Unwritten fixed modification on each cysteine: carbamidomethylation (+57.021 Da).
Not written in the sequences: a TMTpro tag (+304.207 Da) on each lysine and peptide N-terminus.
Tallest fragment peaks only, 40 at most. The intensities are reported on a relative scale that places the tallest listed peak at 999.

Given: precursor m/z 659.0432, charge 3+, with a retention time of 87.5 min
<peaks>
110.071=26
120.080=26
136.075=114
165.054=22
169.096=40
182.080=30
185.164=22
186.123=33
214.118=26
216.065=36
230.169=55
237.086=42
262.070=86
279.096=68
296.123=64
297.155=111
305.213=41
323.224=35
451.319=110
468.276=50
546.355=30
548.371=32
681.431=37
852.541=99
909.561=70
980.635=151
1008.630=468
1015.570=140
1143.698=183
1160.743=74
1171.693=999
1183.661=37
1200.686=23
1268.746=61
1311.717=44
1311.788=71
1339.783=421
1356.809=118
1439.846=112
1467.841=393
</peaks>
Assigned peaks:
136.075	Y immonium
169.096	int(PA)
182.080	y1
186.123	int(VN-CO)
214.118	int(VN)
279.096	y2-NH3
296.123	y2
297.155	int(PAQ)
305.213	tag ion
852.541	b2
909.561	b3
980.635	a4
1008.630	b4
1143.698	a5
1171.693	b5
1268.746	b6
1311.788	a7
1339.783	b7
1439.846	a8
1467.841	b8
Match: KDGVYPAQLVNY [firm]
Mods: only the fixed ones
Formula: C79[13C]14H145N17[15N]4O25
Calculated monoisotopic mass: 1974.1072 Da
Bond coverage: 9 of 11
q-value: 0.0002
Protein match: Huntingtin-interacting protein 1-related protein (Hip1r, Q9JKY5)
Residues: 1057-1068
Observed mass: 1974.108 Da
Order taken from the database: K1-D2, L9-V10

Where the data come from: The analysed material came from Mus musculus. Sample conditions: material: chondrocytes; extract: total protein (unenriched); fraction: 10. The sample was digested using trypsin. The experiment used Orbitrap Fusion Lumos as its mass spectrometer.